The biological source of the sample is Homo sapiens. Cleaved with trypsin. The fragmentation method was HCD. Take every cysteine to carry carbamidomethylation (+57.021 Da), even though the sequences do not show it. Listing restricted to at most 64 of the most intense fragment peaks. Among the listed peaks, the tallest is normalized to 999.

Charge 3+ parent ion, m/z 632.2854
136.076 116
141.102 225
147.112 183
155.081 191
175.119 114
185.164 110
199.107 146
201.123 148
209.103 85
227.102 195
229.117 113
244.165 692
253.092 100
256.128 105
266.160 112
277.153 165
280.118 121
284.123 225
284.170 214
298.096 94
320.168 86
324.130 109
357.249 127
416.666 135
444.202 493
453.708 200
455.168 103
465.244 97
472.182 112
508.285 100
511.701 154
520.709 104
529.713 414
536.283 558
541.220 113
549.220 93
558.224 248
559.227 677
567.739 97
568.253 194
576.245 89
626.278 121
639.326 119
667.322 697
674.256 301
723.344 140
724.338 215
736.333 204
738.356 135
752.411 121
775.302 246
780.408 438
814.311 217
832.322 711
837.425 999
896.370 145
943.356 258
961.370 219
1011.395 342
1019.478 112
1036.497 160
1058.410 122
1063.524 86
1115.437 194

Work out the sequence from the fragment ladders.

A precursor at m/z 632.2854 with charge 3+ means a neutral mass of 1893.834 Da.

Beginning at water plus a proton (19.018), read the y ions from the C-terminus:
y1 147.112: +128.094 = K
y2 284.170: +137.058 = H
y3 444.202: +160.032 = C(+57.02)
y4 559.227: +115.025 = maybe D
y5 674.256: +115.029 = D
y6 775.302: +101.046 = T
y7 832.322: +57.020 = G
y8 961.370: +129.048 = E
y9 1058.410: +97.040 = P
y10 1115.437: +57.027 = G
Remaining mass between the last y ion and MH+: 779.40 = a stretch of undetermined residues

With a proton (1.007) as the starting point, the b ladder from the N-terminus reads:
b? 465.244: +464.237 = a stretch of undetermined residues
b? 536.283: +71.039 = A
b? 667.322: +131.039 = M
b? 780.408: +113.086 = L/I
b? 837.425: +57.017 = G
b? 1063.524: +226.099 = a gap that could be E + P

What the steps support is (464.237 Da)AMLGPEGTD(115.025 Da)CHK; they leave the rest open. Leu and Ile weigh the same, so both are written L.

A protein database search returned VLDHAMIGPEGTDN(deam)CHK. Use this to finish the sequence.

The gap of 464.237 is VLDH, calculated 464.238.
The gap of 115.025 is N(deam), calculated 115.027.
Total: 1893.835 Da calculated, 1893.834 Da from the precursor.

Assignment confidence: 0.99
Marked peaks: [(147.112, "y1 +K"), (284.170, "y2 +H"), (444.202, "y3 +C"), (559.227, "y4 +N(deam)"), (280.118, "y4 2+"), (674.256, "y5 +D"), (775.302, "y6 +T"), (832.322, "y7 +G"), (416.666, "y7 2+"), (961.370, "y8 +E"), (1058.410, "y9 +P"), (529.713, "y9 2+"), (1115.437, "y10 +G"), (558.224, "y10 2+"), (465.244, "b4"), (536.283, "b5 +A"), (667.322, "b6 +M"), (780.408, "b7 +I"), (837.425, "b8 +G"), (1063.524, "b10 +PE"), (266.160, "y2-H2O"), (541.220, "y4-H2O"), (814.311, "y7-H2O"), (943.356, "y8-H2O"), (472.182, "y8-H2O 2+"), (520.709, "y9-H2O 2+"), (549.220, "y10-H2O 2+"), (185.164, "a2"), (508.285, "a5"), (639.326, "a6"), (752.411, "a7"), (626.278, "precursor-H2O 3+"), (155.081, "int. GP"), (199.107, "int. PE-CO"), (201.123, "int. LD-CO"), (209.103, "int. HA"), (227.102, "int. PE"), (229.117, "int. LD"), (253.092, "int. DH"), (284.123, "int. GPE"), (298.096, "int. CH"), (324.130, "int. DHA"), (455.168, "int. DHAM")]